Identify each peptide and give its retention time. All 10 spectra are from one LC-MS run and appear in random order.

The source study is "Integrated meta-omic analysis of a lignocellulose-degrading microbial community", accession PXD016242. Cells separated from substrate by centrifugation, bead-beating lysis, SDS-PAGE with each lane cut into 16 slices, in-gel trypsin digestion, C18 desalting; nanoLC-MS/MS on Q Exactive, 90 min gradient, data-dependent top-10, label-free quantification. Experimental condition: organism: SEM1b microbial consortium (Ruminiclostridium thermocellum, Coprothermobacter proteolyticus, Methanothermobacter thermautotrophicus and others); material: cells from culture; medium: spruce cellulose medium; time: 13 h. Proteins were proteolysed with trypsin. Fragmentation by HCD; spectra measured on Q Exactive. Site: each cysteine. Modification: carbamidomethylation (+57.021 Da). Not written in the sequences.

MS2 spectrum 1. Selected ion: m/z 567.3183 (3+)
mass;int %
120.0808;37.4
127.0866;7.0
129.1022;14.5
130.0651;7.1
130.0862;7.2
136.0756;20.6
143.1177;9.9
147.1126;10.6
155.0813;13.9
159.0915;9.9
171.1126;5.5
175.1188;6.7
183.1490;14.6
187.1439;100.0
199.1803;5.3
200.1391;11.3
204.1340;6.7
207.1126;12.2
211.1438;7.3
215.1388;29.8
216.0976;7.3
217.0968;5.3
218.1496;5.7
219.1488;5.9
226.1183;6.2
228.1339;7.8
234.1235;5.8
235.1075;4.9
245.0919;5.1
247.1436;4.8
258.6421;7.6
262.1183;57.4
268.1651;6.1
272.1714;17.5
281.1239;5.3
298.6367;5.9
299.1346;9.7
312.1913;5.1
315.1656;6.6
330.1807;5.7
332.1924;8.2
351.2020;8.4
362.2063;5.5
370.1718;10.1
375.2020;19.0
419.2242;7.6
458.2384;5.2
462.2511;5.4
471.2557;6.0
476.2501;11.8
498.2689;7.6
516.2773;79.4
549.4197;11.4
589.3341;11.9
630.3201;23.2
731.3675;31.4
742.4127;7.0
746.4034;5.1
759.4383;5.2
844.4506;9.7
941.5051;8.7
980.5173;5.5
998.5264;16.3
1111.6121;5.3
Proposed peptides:
#1 TIFNILGPLTNPSNAK - 99%
Peak annotations: y1 147.11, y2 218.15, y3 332.19, y4 419.22, y5 516.28, y5 2+ 258.64, y6 630.32, y7 731.37, y8 844.45, y9 941.51, y9 2+ 471.26, y10 998.53, y11 1111.61, b2 215.14, b3 362.21, b4 476.25, b5 589.33, b7 759.44, y1-H2O 129.10, y1-NH3 130.09, y2-H2O 200.14, y3-NH3 315.17, y5-H2O 498.27, y9-H2O 2+ 462.25, y10-H2O 980.52, b4-H2O 458.24, b7-NH3 742.41, a2 187.14, int. GP-CO 127.09, int. LG-CO 143.12, int. GP 155.08, int. LG 171.11, int. PL-CO 183.15, int. PL 211.14, int. TN 216.10, int. NI 228.13, int. FN-CO 234.12, int. FN 262.12, int. LGP 268.17, int. NPS-H2O 281.12, int. NPS 299.13, int. PLT 312.19, int. PSNA 370.17, int. IFN 375.20, imm(F) 120.08
Elution time: 47.4 minutes

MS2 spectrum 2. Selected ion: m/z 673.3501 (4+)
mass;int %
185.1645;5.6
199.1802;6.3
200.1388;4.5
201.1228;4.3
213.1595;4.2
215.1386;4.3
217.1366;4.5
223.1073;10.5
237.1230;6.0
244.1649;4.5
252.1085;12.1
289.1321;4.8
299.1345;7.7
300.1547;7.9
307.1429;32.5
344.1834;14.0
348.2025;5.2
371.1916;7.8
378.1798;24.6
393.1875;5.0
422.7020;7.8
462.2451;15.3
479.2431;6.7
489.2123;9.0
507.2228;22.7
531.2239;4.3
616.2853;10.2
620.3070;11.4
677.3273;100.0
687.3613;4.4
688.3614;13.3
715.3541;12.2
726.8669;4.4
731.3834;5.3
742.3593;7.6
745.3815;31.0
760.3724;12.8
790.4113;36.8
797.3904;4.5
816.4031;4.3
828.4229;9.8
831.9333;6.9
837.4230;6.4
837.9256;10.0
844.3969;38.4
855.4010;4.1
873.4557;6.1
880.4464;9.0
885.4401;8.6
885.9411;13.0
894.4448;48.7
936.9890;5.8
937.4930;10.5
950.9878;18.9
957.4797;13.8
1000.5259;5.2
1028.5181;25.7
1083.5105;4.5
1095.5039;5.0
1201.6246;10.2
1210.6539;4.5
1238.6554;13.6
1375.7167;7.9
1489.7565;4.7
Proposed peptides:
#1 AIRDCVELAPLHNPSNIIGIEACK - 99%
Peak annotations: y2 307.14, y3 378.18, y4 507.22, y5 620.31, y6 677.33, y7 790.41, y11 1201.62, y13 2+ 726.87, y15 2+ 831.93, b5 616.29, b6 715.35, b7 844.40, b7 2+ 422.70, b8 957.48, b8 2+ 479.24, b9 1028.52, b11 1238.66, b12 1375.72, b12 2+ 688.36, b13 1489.76, b13 2+ 745.38, b15 2+ 837.42, b16 2+ 894.44, b17 2+ 950.99, y2-H2O 289.13, y4-H2O 489.21, b15-H2O 2+ 828.42, b16-H2O 2+ 885.44, a6 687.36, a7 816.40, a9 1000.53, a11 1210.65, int. HN 252.11, int. NPS 299.13, int. GIE 300.15, int. PLH 348.20, int. GIEA 371.19, int. PLHN 462.25, b15 2+ M+1 837.93, b16-H2O 2+ M+1 885.94
Elution time: 28.9 minutes

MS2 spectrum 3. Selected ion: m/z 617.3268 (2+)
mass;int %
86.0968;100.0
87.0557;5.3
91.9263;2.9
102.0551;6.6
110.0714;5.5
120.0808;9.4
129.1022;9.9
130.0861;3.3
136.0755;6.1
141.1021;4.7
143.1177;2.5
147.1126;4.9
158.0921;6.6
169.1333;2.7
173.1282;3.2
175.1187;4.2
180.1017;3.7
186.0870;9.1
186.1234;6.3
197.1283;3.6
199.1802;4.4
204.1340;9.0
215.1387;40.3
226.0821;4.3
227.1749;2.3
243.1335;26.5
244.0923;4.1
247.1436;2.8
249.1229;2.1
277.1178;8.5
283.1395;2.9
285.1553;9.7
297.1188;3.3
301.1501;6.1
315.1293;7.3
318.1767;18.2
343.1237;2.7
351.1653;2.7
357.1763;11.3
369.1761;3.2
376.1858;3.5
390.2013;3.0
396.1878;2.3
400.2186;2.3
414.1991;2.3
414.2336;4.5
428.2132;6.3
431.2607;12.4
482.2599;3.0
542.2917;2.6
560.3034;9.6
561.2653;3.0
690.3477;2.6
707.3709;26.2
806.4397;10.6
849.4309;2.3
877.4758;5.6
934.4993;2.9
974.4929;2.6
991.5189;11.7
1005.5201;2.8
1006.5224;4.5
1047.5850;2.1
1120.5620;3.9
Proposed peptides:
#1 IENAVFELNGK - 99%
Peak annotations: y1 147.11, y2 204.13, y3 318.18, y4 431.26, y5 560.30, y6 707.37, y7 806.44, y8 877.48, y9 991.52, y10 1120.56, b2 243.13, b3 357.18, b4 428.21, y1-H2O 129.10, y1-NH3 130.09, y2-H2O 186.12, y3-NH3 301.15, y4-NH3 414.23, y5-H2O 542.29, y6-NH3 690.35, y9-NH3 974.49, a2 215.14, a4 400.22, int. NA-CO 158.09, int. NA 186.09, int. EN-H2O 226.08, int. EN 244.09, int. VF 247.14, int. FE-CO 249.12, int. FE 277.12, int. NAV 285.16, int. ENA-H2O 297.12, int. ENA 315.13, int. VFE 376.19, int. FEL 390.20, int. ENAV 414.20, imm(L/I) 86.10, imm(N) 87.06, imm(E) 102.06, imm(F) 120.08
Elution time: 22.9 minutes

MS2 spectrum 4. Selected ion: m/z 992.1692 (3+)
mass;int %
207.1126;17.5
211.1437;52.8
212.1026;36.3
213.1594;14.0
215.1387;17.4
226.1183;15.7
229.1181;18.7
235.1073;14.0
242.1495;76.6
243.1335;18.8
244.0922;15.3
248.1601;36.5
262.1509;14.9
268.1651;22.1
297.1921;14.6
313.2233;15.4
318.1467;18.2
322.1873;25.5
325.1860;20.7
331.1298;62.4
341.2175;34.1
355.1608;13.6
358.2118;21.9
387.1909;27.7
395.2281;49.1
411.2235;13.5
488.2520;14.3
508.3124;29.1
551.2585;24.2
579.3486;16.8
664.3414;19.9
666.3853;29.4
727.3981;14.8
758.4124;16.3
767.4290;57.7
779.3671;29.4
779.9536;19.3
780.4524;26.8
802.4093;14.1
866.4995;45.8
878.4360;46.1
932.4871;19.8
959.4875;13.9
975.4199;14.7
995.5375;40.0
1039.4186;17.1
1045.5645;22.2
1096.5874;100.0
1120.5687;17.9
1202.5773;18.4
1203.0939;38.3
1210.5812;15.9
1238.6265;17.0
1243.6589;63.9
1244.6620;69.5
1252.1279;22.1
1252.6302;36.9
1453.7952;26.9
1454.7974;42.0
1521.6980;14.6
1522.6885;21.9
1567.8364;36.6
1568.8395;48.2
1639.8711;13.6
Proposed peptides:
#1 AVAVM(ox)DKADSFNAAGGPLFTEVTSALFTK - 99%
Peak annotations: y2 248.16, y3 395.23, y4 508.31, y5 579.35, y6 666.39, y7 767.43, y8 866.50, y9 995.54, y10 1096.59, y11 1243.66, y13 1453.80, y13 2+ 727.40, y15 1567.84, b3 242.15, b4 341.22, b5 488.25, b8 802.41, b16 1521.70, a4 313.22, int. GGP 212.10, int. GPL 268.17, int. AVM(ox) 318.15, int. GGPL 325.19, int. PLF 358.21, y11 M+1 1244.66, y13 M+1 1454.80, b16 M+1 1522.69, y15 M+1 1568.84
Elution time: 54.7 minutes

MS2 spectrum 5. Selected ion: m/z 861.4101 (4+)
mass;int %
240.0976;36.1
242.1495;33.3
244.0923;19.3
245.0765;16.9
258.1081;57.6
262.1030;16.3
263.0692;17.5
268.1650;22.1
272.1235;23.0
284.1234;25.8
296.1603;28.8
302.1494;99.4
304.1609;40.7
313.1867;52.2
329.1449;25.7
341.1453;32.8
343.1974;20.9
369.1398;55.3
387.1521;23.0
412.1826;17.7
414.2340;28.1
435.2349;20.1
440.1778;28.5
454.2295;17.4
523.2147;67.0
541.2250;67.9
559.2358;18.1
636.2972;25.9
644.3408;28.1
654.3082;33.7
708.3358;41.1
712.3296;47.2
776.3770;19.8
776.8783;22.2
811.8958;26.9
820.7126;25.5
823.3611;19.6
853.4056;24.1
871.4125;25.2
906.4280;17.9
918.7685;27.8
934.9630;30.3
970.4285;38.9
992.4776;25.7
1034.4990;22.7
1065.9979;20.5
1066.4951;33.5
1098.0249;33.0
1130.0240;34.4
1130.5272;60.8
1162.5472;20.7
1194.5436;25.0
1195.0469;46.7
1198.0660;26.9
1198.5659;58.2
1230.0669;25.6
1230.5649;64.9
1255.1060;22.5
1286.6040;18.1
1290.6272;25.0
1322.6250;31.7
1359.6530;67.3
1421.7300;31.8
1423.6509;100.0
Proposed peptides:
#1 EGAEATIQALAEGAM(ox)DFVAKPENIFDM(ox)KEER - 99%
Peak annotations: y2 304.16, y5 708.34, y6 823.36, y6 2+ 412.18, y7 970.43, y11 1423.65, y11 2+ 712.33, y12 2+ 776.38, y13 2+ 811.90, y15 2+ 934.96, y16 2+ 992.48, y17 2+ 1066.00, y19 2+ 1130.02, y20 2+ 1194.54, y21 2+ 1230.07, y22 2+ 1286.60, b3 258.11, b4 387.15, b6 559.24, b9 871.41, y5-CH4SO 644.34, y7-CH4SO 906.43, y8-NH3 1066.50, y11-CH4SO 1359.65, y19-CH4SO 2+ 1098.02, y20-CH4SO 2+ 1162.55, y21-CH4SO 2+ 1198.07, b3-H2O 240.10, b4-H2O 369.14, b5-H2O 440.18, b6-H2O 541.23, b7-H2O 654.31, b9-H2O 853.41, int. IQ 242.15, int. EN 244.09, int. M(ox)D 263.07, int. AEA 272.12, int. IQA 313.19, int. GAEA 329.14, int. PEN 341.15, int. TIQ 343.20, int. ATIQ 414.23, int. PENI 454.23, y12 2+ M+1 776.88, y19 2+ M+1 1130.53, y20 2+ M+1 1195.05, y21-CH4SO 2+ M+1 1198.57, y21 2+ M+1 1230.56
Elution time: 51.2 minutes

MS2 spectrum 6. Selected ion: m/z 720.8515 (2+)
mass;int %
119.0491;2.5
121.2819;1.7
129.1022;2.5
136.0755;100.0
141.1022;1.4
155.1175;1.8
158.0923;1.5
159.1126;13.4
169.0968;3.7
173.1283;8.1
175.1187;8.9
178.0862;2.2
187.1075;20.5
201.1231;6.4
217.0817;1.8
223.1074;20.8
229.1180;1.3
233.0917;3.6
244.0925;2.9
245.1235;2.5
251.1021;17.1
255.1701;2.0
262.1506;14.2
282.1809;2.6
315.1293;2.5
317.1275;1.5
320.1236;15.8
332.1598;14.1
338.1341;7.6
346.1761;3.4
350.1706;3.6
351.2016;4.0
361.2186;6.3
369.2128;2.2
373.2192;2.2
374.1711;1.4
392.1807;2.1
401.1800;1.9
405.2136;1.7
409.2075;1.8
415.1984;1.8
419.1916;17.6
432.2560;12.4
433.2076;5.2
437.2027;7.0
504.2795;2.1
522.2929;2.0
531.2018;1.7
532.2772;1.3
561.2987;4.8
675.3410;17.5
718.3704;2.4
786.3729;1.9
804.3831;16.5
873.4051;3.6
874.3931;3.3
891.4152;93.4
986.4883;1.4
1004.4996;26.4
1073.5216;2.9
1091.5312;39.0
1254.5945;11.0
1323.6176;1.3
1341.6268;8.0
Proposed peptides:
#1 VSYSISENEAVSR - 99%
Peak annotations: y1 175.12, y2 262.15, y3 361.22, y4 432.26, y5 561.30, y6 675.34, y7 804.38, y8 891.42, y9 1004.50, y10 1091.53, y11 1254.59, y12 1341.63, b2 187.11, b3 350.17, b4 437.20, y1-NH3 158.09, y2-NH3 245.12, y7-H2O 786.37, y8-H2O 873.41, y8-NH3 874.39, y9-H2O 986.49, y10-H2O 1073.52, y12-H2O 1323.62, b2-H2O 169.10, b3-H2O 332.16, b4-H2O 419.19, b5-H2O 532.28, a2 159.11, a4 409.21, int. SI-CO 173.13, int. SI 201.12, int. SE 217.08, int. SY-CO 223.11, int. SY-H2O 233.09, int. EN 244.09, int. SY 251.10, int. NEA 315.13, int. SYS-H2O 320.12, int. SYS 338.13, imm(Y) 136.08
Elution time: 15.7 minutes

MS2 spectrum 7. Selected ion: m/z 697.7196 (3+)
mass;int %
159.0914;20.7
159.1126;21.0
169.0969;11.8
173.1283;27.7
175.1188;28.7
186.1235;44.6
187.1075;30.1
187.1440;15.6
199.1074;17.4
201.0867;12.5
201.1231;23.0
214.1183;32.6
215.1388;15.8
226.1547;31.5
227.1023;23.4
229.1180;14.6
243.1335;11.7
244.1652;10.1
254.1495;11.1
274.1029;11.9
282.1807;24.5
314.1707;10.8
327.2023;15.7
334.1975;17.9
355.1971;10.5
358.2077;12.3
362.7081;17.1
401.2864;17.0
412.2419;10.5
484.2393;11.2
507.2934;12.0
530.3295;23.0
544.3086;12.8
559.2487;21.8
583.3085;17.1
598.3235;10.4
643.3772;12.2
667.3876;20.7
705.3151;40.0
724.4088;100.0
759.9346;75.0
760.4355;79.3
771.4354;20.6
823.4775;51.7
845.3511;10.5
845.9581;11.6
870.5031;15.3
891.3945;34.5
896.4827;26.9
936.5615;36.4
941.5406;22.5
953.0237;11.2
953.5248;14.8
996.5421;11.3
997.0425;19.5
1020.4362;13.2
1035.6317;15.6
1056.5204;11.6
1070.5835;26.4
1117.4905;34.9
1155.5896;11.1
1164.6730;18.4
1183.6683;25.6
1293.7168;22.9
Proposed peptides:
#1 VSLTGDPKEEVLVGHELLR - 99%
Peak annotations: y1 175.12, y3 401.29, y4 530.33, y5 667.39, y5 2+ 334.20, y6 724.41, y6 2+ 362.71, y7 823.48, y7 2+ 412.24, y8 936.56, y9 1035.63, y10 1164.67, y11 1293.72, y13 2+ 759.93, y15 2+ 845.96, y16 2+ 896.48, y17 2+ 953.02, y18 2+ 996.54, b2 187.11, b10 1056.52, b11 1155.59, b2-H2O 169.10, b3-H2O 282.18, a2 159.11, int. SL-CO 173.13, int. LT-CO 187.14, int. SL 201.12, int. LT 215.14, int. PK 226.15, int. EV 229.12, int. EL 243.13, int. TGD 274.10, int. PKE 355.20, int. PKEE 484.24, int. PKEEV 583.31, y13 2+ M+1 760.44, y17 2+ M+1 953.52, y18 2+ M+1 997.04
Elution time: 26.0 minutes

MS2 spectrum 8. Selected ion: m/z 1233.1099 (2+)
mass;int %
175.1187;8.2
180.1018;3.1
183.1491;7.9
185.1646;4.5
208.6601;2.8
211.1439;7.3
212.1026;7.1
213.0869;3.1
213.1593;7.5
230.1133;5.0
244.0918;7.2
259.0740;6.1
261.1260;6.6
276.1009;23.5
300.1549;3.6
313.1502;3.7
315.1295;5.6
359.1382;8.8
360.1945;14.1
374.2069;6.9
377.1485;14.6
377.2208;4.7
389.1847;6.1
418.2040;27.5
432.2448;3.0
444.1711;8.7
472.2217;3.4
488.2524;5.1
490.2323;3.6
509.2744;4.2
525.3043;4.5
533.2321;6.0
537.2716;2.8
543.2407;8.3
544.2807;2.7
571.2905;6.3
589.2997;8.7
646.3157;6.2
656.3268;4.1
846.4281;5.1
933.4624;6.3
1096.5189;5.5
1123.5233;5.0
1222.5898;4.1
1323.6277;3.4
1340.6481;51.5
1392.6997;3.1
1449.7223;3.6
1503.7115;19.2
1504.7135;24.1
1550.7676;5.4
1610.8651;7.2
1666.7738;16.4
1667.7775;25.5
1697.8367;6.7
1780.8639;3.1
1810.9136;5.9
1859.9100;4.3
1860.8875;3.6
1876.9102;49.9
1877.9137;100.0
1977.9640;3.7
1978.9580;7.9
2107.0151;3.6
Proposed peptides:
#1 VLM(ox)QTPIYYPFYSSILDNER - 99%
Peak annotations: y1 175.12, y3 418.20, y4 533.23, y5 646.32, y7 846.43, y8 933.46, y9 1096.52, y11 1340.65, y12 1503.71, y13 1666.77, y15 1876.91, y16 1977.96, b2 213.16, b3 360.19, b4 488.25, b5 589.30, y11-NH3 1323.63, b5-CH4SO 525.30, b5-H2O 571.29, a2 185.16, int. PI-CO 183.15, int. PI 211.14, int. QT-H2O 212.10, int. QT 230.11, int. NE 244.09, int. LM(ox) 261.13, int. M(ox)Q 276.10, int. M(ox)QT-H2O 359.14, int. PIY 374.21, int. M(ox)QT 377.15, int. LM(ox)Q 389.18, int. LM(ox)QT 490.23, int. PIYY 537.27, y12 M+1 1504.71, y13 M+1 1667.78, y15 M+1 1877.91, y16 M+1 1978.96
Elution time: 51.4 minutes

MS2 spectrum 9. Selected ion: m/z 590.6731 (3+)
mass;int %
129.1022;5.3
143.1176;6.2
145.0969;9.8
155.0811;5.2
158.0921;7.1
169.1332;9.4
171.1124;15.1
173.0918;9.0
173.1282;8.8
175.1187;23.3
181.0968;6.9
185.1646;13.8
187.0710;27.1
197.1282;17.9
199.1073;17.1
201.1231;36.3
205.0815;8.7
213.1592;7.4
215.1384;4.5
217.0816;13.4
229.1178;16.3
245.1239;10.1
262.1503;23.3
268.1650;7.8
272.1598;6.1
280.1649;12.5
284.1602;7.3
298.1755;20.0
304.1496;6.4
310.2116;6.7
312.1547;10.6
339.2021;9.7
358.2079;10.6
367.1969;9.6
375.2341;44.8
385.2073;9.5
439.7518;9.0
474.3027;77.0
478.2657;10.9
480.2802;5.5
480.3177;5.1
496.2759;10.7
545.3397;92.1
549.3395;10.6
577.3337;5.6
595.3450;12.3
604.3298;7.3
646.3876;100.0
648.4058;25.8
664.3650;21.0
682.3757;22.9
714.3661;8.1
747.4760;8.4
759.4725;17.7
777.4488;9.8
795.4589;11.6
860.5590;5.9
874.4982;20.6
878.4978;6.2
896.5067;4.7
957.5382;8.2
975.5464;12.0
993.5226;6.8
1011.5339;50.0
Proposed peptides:
#1 VPTPTVSITDLTAVLSR - 90%
#2 PVTPTVSITDLTAVLSR - 5%
These differ by one swap of neighbours.
Peak annotations for the leading candidate: y1 175.12, y2 262.15, y3 375.23, y4 474.30, y5 545.34, y6 646.39, y7 759.47, y8 874.50, y9 975.55, b2 197.13, b3 298.18, b5 496.28, b6 595.35, b7 682.38, b8 795.46, b9 896.51, b10 1011.53, y1-NH3 158.09, y2-NH3 245.12, y3-NH3 358.21, y9-H2O 957.54, b3-H2O 280.16, b5-H2O 478.27, b6-H2O 577.33, b7-H2O 664.37, b8-H2O 777.45, b9-H2O 878.50, b10-H2O 993.52, a2 169.13, int. AV-CO 143.12, int. TA-CO 145.10, int. TA-H2O 155.08, int. AV 171.11, int. TA 173.09, int. TV-CO 173.13, int. PT-H2O 181.10, int. VL-CO 185.16, int. PT 199.11, int. TV 201.12, int. VL 213.16, int. IT 215.14, int. TD 217.08, int. DL 229.12, int. TAV 272.16, int. PTVS 385.21
Elution time: 53.1 minutes

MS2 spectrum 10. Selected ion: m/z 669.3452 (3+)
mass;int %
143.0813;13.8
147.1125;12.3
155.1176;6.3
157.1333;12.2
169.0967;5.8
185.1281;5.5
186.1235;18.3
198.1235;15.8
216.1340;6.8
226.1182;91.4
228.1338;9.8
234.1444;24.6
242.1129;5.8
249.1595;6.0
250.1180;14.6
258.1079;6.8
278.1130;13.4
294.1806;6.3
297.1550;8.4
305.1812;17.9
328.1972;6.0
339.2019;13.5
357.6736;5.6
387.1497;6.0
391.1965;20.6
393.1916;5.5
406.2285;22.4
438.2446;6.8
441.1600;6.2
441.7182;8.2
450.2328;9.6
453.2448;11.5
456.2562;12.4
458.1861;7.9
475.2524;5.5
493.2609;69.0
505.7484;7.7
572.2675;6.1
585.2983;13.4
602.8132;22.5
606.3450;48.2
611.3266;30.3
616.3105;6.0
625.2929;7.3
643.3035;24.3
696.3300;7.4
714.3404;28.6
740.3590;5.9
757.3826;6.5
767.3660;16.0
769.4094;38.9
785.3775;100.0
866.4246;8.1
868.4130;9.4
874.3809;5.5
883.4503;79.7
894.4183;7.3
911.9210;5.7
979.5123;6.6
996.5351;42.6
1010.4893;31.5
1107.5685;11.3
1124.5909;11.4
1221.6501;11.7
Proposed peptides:
#1 AAGKQEEAPQINYISTASK - 99%
Peak annotations: y1 147.11, y2 234.14, y3 305.18, y4 406.23, y5 493.26, y6 606.35, y7 769.41, y8 883.45, y9 996.54, y10 1124.59, y11 1221.65, y11 2+ 611.33, b2 143.08, b4 328.20, b5 456.26, b6 585.30, b7 714.34, b7 2+ 357.67, b8 785.38, b8 2+ 393.19, b9 2+ 441.72, b10 1010.49, b10 2+ 505.75, b14 2+ 757.38, y2-H2O 216.13, y5-H2O 475.25, y8-NH3 866.42, y9-NH3 979.51, y10-NH3 1107.57, y11-NH3 2+ 602.81, b5-H2O 438.24, b7-H2O 696.33, b8-H2O 767.37, int. AP 169.10, int. GK 186.12, int. PQ-CO 198.12, int. PQ 226.12, int. IN 228.13, int. NY-CO 250.12, int. QE 258.11, int. NY 278.11, int. APQ 297.16, int. PQI 339.20, int. QEE 387.15, int. INY 391.20, int. PQIN 453.24, int. QEEA 458.19, int. PQINY 616.31
Elution time: 15.3 minutes